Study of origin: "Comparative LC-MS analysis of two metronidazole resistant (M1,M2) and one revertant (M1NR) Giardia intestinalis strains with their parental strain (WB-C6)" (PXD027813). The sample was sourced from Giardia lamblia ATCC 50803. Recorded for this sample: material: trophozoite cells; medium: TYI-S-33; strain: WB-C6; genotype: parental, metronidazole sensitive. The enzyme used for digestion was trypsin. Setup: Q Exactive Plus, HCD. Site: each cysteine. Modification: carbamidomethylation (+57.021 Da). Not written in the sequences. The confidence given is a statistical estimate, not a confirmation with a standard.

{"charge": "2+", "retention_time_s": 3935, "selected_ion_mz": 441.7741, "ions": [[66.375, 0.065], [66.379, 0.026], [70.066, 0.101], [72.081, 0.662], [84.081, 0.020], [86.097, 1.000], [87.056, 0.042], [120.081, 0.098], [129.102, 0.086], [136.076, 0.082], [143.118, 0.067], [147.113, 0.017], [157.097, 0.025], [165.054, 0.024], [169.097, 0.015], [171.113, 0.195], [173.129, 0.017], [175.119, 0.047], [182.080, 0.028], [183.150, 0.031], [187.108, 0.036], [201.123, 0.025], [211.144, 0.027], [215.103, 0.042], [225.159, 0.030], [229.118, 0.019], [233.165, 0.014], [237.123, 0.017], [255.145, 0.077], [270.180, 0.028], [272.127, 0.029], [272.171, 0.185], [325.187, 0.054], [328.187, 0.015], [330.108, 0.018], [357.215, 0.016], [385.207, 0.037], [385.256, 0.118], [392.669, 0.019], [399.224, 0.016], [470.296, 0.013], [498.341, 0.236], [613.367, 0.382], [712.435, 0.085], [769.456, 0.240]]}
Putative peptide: LGVDLIPR 99%
Modified residues: none; Monoisotopic mass: 881.5335 Da; Backbone bonds with an ion: 7 of 7; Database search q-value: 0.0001; Protein's organism: Giardia intestinalis; Observed mass: 881.534 Da; Residues whose order the peaks leave open: none
Annotation:
  70.066 immonium P
  72.081 immonium V
  86.097 immonium L/I
  129.102 GV-CO internal
  143.118 a(2)
  157.097 GV internal
  171.113 b(2)
  175.119 y(1)
  183.150 IP-CO internal
  187.108 VD-CO internal
  201.123 DL-CO internal
  211.144 IP internal
  215.103 VD internal
  229.118 DL internal
  255.145 y(2)-NH3
  270.180 b(3)
  272.171 y(2)
  328.187 VDL internal
  357.215 a(4)
  385.207 b(4)
  385.256 y(3)
  498.341 y(4)
  613.367 y(5)
  712.435 y(6)
  769.456 y(7)